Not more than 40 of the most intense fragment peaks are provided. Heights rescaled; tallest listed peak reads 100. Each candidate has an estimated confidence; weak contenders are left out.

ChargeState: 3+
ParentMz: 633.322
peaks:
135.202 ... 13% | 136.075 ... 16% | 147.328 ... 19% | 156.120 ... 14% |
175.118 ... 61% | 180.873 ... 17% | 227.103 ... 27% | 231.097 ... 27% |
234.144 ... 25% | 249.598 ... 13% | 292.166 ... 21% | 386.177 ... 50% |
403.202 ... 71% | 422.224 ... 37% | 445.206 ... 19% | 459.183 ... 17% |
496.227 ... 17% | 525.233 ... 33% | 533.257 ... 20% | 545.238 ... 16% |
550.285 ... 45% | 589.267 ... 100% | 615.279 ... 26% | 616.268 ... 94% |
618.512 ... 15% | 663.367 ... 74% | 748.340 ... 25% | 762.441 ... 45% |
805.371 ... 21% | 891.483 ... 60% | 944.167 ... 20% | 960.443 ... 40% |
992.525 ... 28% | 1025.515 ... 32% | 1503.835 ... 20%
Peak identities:
  234.144 y(2)
  422.224 y(4)
  550.285 y(5)
  663.367 y(6)
  762.441 y(7)
  891.483 y(8)
  992.525 y(9)
  292.166 b(2)
  805.371 b(7)
  403.202 b(7) 2+
  533.257 y(5)-NH3
  445.206 b(8)-NH3 2+
  231.097 int TE
  136.075 Imm-Y
Leading candidate: KYPSTNNTTEVIQSTSK 99%
Modifications: none | Formula: C80H132N22O31 | Share of listed intensity explained: 43% | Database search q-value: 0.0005

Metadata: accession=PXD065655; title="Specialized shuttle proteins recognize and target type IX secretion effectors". The sample was taken from Flavobacterium johnsoniae. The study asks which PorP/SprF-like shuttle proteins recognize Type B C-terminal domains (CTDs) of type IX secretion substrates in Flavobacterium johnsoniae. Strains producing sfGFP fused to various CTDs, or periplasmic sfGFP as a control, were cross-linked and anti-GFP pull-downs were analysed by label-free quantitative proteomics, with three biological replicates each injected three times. Experimental condition: strain: CJ1827 (streptomycin-resistant derivative of ATCC 17061); material: cell lysate; medium: Casitone Yeast Extract (CYE); extract: anti-GFP co-immunoprecipitation after DSSO cross-linking. Digestion protease: trypsin. MS instrument: Q Exactive Plus. The software merged each recognised isotope cluster into one peak at charge 1.